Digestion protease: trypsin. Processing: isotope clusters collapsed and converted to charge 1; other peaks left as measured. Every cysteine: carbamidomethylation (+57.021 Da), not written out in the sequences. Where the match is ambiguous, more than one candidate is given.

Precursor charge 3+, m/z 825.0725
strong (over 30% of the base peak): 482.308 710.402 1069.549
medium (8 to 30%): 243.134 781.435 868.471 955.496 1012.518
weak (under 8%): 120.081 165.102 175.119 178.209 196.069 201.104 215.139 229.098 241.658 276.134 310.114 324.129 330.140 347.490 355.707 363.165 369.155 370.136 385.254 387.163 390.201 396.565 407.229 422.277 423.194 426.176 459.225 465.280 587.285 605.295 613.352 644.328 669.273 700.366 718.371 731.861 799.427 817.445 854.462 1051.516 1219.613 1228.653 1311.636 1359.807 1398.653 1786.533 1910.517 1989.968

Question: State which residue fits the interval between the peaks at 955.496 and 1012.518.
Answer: Spacing 57.022 -> glycine (G), residue mass 57.021.

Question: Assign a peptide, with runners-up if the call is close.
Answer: LEFQSLVEESGGGAGGSSAPMPPLR (0.99)

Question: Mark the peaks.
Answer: 175.12 y1, 385.25 y3, 482.31 y4, 241.66 y4++, 613.35 y5, 710.40 y6, 355.71 y6++, 781.44 y7, 868.47 y8, 955.50 y9, 1012.52 y10, 1069.55 y11, 1311.64 y15, 1398.65 y16, 243.13 b2, 390.20 b3, 605.30 b5, 718.37 b6, 817.45 b7, 465.28 y4-NH3, 1051.52 y11-H2O, 587.29 b5-H2O, 700.37 b6-H2O, 799.43 b7-H2O, 215.14 a2, 276.13 internal FQ, 363.17 internal FQS, 120.08 imm(F)

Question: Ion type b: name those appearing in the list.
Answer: b2, b3, b5, b6 and b7.

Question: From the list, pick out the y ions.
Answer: y1, y3, y4, y5, y6, y7, y8, y9, y10, y11, y15 and y16.